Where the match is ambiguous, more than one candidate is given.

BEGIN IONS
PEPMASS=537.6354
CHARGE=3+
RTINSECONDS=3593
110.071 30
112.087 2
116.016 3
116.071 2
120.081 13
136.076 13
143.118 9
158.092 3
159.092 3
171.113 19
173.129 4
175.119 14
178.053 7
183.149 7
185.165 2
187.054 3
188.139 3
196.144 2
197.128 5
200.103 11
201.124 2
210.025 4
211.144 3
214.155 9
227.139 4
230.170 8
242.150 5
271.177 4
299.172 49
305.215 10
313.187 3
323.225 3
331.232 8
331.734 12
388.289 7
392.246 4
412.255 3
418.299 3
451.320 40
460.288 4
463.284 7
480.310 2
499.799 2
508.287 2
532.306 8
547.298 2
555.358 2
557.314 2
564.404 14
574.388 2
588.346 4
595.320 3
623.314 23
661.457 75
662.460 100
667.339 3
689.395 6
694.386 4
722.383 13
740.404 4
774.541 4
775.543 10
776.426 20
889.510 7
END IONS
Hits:
* [+304.2071]-SAC[+57.0215]VLSTQAITR [0.99]
Mods: a TMTpro tag on the N-terminus and carbamidomethylation on C3 | Formula: C61[13C]7H120N18[15N]2O22S | Mass error: +3.8 ppm | Bond coverage: 9 of 11 | Taxon: Mus musculus | Observed mass: 1609.884 Da | Stretches of unproven order: A9-T11
Fragment assignments: 112.087: immonium R-NH3 | 158.092: y1-NH3 | 175.119: y1 | 305.215: tag ion | 392.246: b1 | 460.288: y4 | 463.284: b2 | 588.346: y5 | 595.320: a3 | 623.314: b3 | 689.395: y6 | 694.386: a4 | 722.383: b4 | 776.426: y7 | 889.510: y8

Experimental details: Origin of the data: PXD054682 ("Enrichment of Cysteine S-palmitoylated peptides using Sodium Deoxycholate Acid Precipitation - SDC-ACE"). Species listed for the study: Acyrthosiphon pisum and Mus musculus. The sample: material: tissue membrane protein fraction (pooled TMT mix of six tissues); tmt channels: kidney, heart, brain, liver, brown adipose tissue, white adipose tissue (2 replicates each), tissue mixture; extract: SDC-ACE enriched de-palmitoylated peptides; method: TMTpro labelling, high pH RP fractionation, Orbitrap Exploris 480, HCD; fraction: high pH fraction 05. Peptides were produced with trypsin as the protease. Spectra were acquired by HCD fragmentation.